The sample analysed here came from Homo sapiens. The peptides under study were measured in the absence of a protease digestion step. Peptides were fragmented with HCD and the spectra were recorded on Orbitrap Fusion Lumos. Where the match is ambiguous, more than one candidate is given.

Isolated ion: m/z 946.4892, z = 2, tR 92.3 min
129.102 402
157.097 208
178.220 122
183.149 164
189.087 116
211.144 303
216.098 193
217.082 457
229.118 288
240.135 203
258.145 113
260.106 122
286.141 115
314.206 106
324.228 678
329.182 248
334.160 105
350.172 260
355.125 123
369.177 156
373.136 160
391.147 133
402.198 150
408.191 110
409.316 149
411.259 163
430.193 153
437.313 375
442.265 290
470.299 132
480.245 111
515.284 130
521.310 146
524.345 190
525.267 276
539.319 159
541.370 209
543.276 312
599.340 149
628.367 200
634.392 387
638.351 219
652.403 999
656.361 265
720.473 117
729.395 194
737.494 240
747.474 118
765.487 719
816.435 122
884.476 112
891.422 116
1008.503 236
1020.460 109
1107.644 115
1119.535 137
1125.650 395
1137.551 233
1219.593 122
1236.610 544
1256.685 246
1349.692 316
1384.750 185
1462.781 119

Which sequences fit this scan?
GVEGSLIVEKIMQSSSEV [0.99]

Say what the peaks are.
1236.610 y11; 129.102 a2; 1125.650 b11; 1349.692 y12; 543.276 b6; 229.118 y2-H2O; 525.267 b6-H2O; 656.361 b7; 1256.685 b12; 1008.503 y9; 1137.551 y10; 638.351 b7-H2O; 157.097 b2; 628.367 a7; 1384.750 b13; 430.193 b5; 402.198 a5; 1119.535 y10-H2O; 391.147 int. SSSE; 470.299 int. IVEK; 515.284 a6; 1219.593 y11-NH3; 1462.781 y13; 286.141 b3; 1107.644 b11-H2O; 258.145 a3; 884.476 b9; 314.206 int. SLI; 334.160 y3